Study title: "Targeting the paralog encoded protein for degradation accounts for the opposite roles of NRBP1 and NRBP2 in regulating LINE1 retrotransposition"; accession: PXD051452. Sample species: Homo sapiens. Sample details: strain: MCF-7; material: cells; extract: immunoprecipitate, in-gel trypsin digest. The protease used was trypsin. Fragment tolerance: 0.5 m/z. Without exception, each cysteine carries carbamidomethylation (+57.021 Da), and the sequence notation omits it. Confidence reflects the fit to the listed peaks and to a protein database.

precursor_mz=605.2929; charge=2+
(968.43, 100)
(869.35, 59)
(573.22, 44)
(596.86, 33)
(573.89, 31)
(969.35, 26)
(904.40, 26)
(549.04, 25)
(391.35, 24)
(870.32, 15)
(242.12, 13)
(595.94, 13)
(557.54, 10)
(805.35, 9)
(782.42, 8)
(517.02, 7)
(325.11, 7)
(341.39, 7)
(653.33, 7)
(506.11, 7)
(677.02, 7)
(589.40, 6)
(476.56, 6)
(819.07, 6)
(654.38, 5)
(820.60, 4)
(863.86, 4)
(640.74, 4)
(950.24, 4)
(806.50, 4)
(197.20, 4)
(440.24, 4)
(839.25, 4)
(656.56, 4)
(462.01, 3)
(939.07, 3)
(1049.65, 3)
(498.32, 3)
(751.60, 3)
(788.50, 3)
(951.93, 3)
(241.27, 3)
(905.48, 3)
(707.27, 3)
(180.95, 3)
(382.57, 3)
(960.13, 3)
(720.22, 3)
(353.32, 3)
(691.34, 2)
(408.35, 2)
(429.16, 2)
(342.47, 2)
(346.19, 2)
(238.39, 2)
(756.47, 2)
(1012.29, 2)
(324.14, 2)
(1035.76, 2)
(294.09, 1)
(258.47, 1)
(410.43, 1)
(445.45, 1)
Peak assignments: 968.43 is y8; 869.35 is y7; 969.35 is y8 M+1; 549.04 is y9 2+; 391.35 is y3; 870.32 is y7 M+1; 242.12 is b2; 557.54 is b5; 782.42 is y6; 341.39 is b3; 653.33 is y5; 506.11 is y4
Peptide call: LKVSEM[+15.9949]DSER
Probability: 99%
Other candidates: none
Mods: oxidation on M6
Share of listed intensity explained: 50%
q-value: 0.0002
Organism: Homo sapiens
Precursor neutral mass: 1208.571 Da